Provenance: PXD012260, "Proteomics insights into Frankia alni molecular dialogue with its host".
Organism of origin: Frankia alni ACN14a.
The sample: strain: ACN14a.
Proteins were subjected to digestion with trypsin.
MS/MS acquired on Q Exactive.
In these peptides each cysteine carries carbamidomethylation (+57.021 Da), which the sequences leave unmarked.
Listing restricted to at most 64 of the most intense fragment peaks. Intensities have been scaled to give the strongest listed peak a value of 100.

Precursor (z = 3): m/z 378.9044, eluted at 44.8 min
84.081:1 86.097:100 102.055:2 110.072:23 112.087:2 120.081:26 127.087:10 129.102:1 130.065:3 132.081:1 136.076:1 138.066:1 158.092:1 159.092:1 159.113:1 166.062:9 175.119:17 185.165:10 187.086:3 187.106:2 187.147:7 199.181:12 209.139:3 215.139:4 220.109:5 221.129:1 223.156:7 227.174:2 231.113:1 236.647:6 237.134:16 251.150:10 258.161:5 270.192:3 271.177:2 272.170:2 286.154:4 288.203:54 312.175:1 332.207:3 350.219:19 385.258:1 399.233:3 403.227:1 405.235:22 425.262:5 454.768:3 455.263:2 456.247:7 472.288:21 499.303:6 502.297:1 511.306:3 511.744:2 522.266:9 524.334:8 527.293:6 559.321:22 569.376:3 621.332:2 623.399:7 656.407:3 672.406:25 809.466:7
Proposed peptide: ILVHLGVDLR (0.99)
Modifications: none; Molecular formula: C52H91N15O13; Monoisotopic mass: 1133.6921 Da; Error: -0.6 ppm; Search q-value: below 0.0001; Protein's organism: Frankia alni; Precursor neutral mass: 1133.691 Da; Residues the ladder does not order: none
Peak annotations:
mz,ion
175.119,y1
288.203,y2
403.227,y3
502.297,y4
559.321,y5
672.406,y6
809.466,y7
405.235,y7^2
454.768,y8^2
511.306,y9^2
227.174,b2
158.092,y1-NH3
270.192,y2-H2O
271.177,y2-NH3
199.181,a2
209.139,int. VH-CO
223.156,int. HL-CO
237.134,int. VH
251.150,int. HL
350.219,int. LVH
86.097,L/I immonium
110.072,H immonium
112.087,R-NH3 immonium